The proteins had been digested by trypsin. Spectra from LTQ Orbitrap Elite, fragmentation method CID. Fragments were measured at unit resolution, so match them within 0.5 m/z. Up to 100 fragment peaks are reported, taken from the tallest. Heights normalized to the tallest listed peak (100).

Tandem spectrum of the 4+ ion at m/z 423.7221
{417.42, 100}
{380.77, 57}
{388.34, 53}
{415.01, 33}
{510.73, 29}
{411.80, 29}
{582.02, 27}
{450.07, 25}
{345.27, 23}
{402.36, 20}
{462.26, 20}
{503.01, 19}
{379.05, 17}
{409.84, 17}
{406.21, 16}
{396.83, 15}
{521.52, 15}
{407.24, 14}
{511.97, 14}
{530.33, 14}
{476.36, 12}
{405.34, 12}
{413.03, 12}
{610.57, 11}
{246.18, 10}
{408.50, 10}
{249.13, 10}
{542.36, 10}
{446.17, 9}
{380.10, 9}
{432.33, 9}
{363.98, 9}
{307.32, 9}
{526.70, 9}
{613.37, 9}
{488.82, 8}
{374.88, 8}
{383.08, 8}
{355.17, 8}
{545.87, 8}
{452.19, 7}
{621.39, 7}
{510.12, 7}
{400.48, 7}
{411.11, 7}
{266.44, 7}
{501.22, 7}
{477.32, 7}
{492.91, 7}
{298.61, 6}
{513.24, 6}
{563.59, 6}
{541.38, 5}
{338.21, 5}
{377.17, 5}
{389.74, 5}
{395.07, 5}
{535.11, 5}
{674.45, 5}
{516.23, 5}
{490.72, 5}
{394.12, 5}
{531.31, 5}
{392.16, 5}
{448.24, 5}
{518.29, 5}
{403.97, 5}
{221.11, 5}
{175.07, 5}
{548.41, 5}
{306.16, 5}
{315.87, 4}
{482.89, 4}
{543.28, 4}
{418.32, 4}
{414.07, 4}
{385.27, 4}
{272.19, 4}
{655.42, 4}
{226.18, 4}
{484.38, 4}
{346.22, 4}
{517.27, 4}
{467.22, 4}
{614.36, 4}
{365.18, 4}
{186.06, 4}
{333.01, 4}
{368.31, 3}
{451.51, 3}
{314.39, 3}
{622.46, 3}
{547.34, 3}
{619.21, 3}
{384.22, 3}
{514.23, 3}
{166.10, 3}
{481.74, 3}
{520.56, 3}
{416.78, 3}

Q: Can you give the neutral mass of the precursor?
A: Mass (neutral) 1690.859 Da, computed as (m/z − 1.00728) × 4.

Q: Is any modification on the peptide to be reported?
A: No, nothing to report.

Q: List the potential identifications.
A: TSGGRHPVSPWGQPTK (0.98)

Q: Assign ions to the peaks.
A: 345.27 is y(3), 530.33 is y(5), 246.18 is b(3), 396.83 is b(8)²⁺, 488.82 is b(10)²⁺, 582.02 is b(11)²⁺, 610.57 is b(12)²⁺, 531.31 is y(5) M+1

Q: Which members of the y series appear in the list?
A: y3 and y5.